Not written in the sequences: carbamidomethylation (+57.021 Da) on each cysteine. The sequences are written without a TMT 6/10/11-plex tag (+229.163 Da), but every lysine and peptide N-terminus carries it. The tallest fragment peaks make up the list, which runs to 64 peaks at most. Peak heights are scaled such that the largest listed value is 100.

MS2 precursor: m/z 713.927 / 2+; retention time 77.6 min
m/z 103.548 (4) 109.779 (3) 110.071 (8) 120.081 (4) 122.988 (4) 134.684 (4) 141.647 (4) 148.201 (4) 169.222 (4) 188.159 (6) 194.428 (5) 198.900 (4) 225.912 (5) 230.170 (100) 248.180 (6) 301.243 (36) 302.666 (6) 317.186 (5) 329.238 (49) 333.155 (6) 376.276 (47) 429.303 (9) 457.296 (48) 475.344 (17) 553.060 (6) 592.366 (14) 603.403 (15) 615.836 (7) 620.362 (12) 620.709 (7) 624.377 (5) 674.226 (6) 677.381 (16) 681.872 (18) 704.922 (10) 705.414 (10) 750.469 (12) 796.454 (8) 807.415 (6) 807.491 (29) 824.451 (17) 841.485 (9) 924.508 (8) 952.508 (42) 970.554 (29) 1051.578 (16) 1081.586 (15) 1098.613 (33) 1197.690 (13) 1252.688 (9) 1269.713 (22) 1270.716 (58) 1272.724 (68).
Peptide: VQYGFQVK 99%
Chemical formula: C62[13C]8H109N13[15N]2O16; Calculated mass: 1425.8386 Da; Matched intensity: 66%; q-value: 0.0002; From protein: C4a anaphylatoxin (A0ABI7YU38); Position in protein: 1727-1734; Organism: Felis catus
Ion assignments:
* 230.170 = tag ion
* 329.238 = b1
* 457.296 = b2
* 376.276 = y1
* 952.508 = b6
* 301.243 = a1
* 1098.613 = y7
* 807.491 = y5
* 970.554 = y6
* 475.344 = y2
* 824.451 = b5
* 1051.578 = b7
* 677.381 = b4
* 1081.586 = y7-NH3
* 603.403 = y3
* 592.366 = a3
* 620.362 = b3
* 750.469 = y4
* 704.922 = p-H2O 2+
* 705.414 = p-NH3 2+
* 429.303 = a2
* 796.454 = a5
* 924.508 = a6
* 333.155 = GFQ internal
* 120.081 = imm(F)

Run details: The sample derives from Felis catus. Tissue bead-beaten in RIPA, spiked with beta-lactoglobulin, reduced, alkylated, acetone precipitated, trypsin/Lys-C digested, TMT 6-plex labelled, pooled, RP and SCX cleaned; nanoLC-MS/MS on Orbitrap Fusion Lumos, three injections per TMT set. Sample conditions: material: kidney medulla. The protease here was trypsin. Recorded on Orbitrap Fusion Lumos.